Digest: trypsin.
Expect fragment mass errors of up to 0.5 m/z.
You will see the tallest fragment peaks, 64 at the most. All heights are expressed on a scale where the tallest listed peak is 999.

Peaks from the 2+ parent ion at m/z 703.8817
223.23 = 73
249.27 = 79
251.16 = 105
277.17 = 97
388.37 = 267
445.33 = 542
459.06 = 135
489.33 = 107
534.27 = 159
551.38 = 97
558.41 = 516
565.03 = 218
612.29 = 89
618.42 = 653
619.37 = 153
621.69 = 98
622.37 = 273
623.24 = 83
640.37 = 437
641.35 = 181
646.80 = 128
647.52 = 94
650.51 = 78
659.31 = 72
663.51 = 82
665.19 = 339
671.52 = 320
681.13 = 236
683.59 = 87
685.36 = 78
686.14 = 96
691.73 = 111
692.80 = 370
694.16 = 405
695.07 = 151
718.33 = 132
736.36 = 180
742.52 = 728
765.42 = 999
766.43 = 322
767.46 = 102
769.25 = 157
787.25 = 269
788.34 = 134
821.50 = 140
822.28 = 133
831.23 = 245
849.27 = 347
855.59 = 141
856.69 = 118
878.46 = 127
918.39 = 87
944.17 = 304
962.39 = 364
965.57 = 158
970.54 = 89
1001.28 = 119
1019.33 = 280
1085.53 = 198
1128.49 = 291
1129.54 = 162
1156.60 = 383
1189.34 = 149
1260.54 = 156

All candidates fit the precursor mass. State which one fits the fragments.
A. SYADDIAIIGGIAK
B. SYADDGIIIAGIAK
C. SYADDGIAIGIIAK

SYADDIAIIGGIAK, option A. Matches (b and y ions) = 17 for A, 11 for B and 8 for C.

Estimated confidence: 99%
Interpreted peaks: a2 (223.23), b2 (251.16), y4 (388.37), y5 (445.33), b5-H2O or y11-H2O++ (534.27), y6 (558.41), b6 (665.19), y7 (671.52), b7-H2O (718.33), b7 (736.36), y8 (742.52), b8-H2O (831.23), b8 (849.27), y9 (855.59), b9 (962.39), y10 (970.54), b10 (1019.33), y11 (1085.53), y12 (1156.60), b13 (1260.54)